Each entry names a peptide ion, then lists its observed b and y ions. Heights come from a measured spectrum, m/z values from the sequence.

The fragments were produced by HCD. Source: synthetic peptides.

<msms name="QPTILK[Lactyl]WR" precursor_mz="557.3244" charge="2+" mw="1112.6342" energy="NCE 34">
<mz_array>175.119 674.398 888.530 561.314 361.198 226.119 787.482</mz_array>
<intensity_array>100 85 50 40 29 13 12</intensity_array>
<ion>"y1" "y4" "y6" "y3" "y2" "b2" "y5"</ion>
</msms>

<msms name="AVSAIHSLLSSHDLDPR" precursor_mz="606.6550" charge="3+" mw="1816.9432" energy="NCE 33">
<mz_array>272.172 175.119 773.897 171.113 1376.692 688.849 329.182 659.841 258.145 579.325 1239.633 926.433 892.525 1039.517 615.310 779.441 824.426 1152.601 442.266 666.357 500.283 752.369 839.401 716.383 979.557 1066.589 602.328 745.392 620.320</mz_array>
<intensity_array>100 10 9 7 7 6 5 5 4 3 2 2 2 2 2 2 2 2 2 2 1 1 1 1 1 1 1 1 1</intensity_array>
<ion>"y2" "y1" "b15^2" "b2" "y12" "y12^2" "b4" "b13^2" "b3" "b6" "y11" "y8" "b9" "y9" "y5" "b8" "y15^2" "y10" "b5" "b7" "y4" "y6" "y7" "b14^2" "b10" "b11" "b12^2" "y13^2" "y11^2"</ion>
</msms>

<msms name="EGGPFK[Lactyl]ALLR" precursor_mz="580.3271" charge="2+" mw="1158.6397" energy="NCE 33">
<mz_array>472.324 672.440 458.784 819.509 175.119 401.287 288.203 916.561 487.295 973.583 244.093 1030.604 410.258 187.071 336.724</mz_array>
<intensity_array>100 76 56 48 37 28 25 18 13 12 7 5 4 2 1</intensity_array>
<ion>"y4" "y5" "y7^2" "y6" "y1" "y3" "y2" "y7" "y8^2" "y8" "b3" "y9" "y6^2" "b2" "y5^2"</ion>
</msms>

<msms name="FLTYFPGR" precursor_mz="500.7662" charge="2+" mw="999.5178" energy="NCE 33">
<mz_array>740.373 476.262 639.325 329.193 261.160 175.119 853.457 362.207 232.140 427.232</mz_array>
<intensity_array>100 39 33 28 25 17 8 5 3 2</intensity_array>
<ion>"y6" "y4" "y5" "y3" "b2" "y1" "y7" "b3" "y2" "y7^2"</ion>
</msms>

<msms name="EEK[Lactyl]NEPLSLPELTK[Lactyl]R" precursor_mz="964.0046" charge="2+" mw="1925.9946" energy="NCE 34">
<mz_array>1225.715 815.462 175.119 1015.578 928.546 1468.801 459.209 1354.758 589.367 375.235 1128.662 573.251 718.409</mz_array>
<intensity_array>100 77 42 35 25 18 17 14 11 10 6 6 6</intensity_array>
<ion>"y10" "y6" "y1" "y8" "y7" "y12" "b3" "y11" "y4" "y2" "y9" "b4" "y5"</ion>
</msms>

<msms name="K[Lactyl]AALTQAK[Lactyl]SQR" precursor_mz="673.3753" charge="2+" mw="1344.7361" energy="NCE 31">
<mz_array>343.198 890.469 1074.590 272.160 1003.553 789.421 661.363 1145.627 390.210 590.326 175.119 456.282 303.178 557.329 685.388 756.425 445.738 395.214 502.280 956.541 537.799 1171.632</mz_array>
<intensity_array>100 78 60 43 33 30 22 19 19 14 9 8 4 3 2 2 2 1 1 1 1 1</intensity_array>
<ion>"b3" "y7" "y9" "b2" "y8" "y6" "y5" "y10" "y3" "y4" "y1" "b4" "y2" "b5" "b6" "b7" "y7^2" "y6^2" "y8^2" "b8" "y9^2" "b10"</ion>
</msms>

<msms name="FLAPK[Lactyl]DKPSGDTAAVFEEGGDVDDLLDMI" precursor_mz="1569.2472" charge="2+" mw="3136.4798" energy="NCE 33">
<mz_array>261.160 1570.811 1471.743 872.488 263.142 1717.880 1228.621 332.197 1400.706 629.366 785.909 744.393 1975.965 1846.922 1103.021 1105.508 1329.668 834.391</mz_array>
<intensity_array>100 63 52 36 32 28 26 25 18 15 14 12 11 10 10 10 9 7</intensity_array>
<ion>"b2" "b15" "b14" "b7" "y2" "b16" "b11" "b3" "b13" "b5" "b15^2" "b6" "b18" "b17" "b21^2" "y10" "b12" "y7"</ion>
</msms>

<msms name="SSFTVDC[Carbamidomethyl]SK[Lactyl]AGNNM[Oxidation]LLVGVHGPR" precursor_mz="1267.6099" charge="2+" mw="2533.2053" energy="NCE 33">
<mz_array>622.342 466.252 721.410 329.193 834.494 1379.721 947.578 423.187 175.119 1450.758 565.320 272.172 825.941 175.071</mz_array>
<intensity_array>100 55 43 36 36 24 22 21 17 16 11 11 8 7</intensity_array>
<ion>"y6" "y4" "y7" "y3" "y8" "y13" "y9" "b4" "y1" "y14" "y5" "y2" "y15^2" "b2"</ion>
</msms>

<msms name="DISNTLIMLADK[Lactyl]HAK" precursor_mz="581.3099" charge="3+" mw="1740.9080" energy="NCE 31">
<mz_array>147.113 985.514 741.389 854.473 229.118 1098.598 670.352 316.150 218.150 371.198 493.260 355.209 694.361 555.325 757.406 757.409 549.802 762.890</mz_array>
<intensity_array>100 77 65 65 43 39 38 37 28 24 22 20 16 15 10 10 8 6</intensity_array>
<ion>"y1" "y8" "y6" "y7" "b2" "y9" "y5" "b3" "y2" "y6^2" "y8^2" "y3" "b12^2" "y4" "y13^2" "b7" "y9^2" "b13^2"</ion>
</msms>

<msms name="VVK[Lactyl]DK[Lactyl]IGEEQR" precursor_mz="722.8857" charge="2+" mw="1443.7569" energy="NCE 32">
<mz_array>618.284 1046.511 1246.627 731.368 931.484 175.119 399.260 199.144 623.817 303.178 432.220 514.287 561.263 827.487 714.403 673.352 466.246 1345.696</mz_array>
<intensity_array>100 74 46 41 31 30 22 21 20 18 14 9 8 6 6 5 2 1</intensity_array>
<ion>"y5" "y8" "y9" "y6" "y7" "y1" "b3" "b2" "y9^2" "y2" "y3" "b4" "y4" "b6" "b5" "y10^2" "y7^2" "y10"</ion>
</msms>

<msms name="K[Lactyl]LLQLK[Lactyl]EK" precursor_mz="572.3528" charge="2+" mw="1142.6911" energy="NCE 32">
<mz_array>717.414 830.498 147.113 314.207 943.582 427.292 476.271 276.155 589.356 555.350 359.211</mz_array>
<intensity_array>100 54 48 32 24 24 20 16 12 5 2</intensity_array>
<ion>"y5" "y6" "y1" "b2" "y7" "b3" "y3" "y2" "y4" "b4" "y5^2"</ion>
</msms>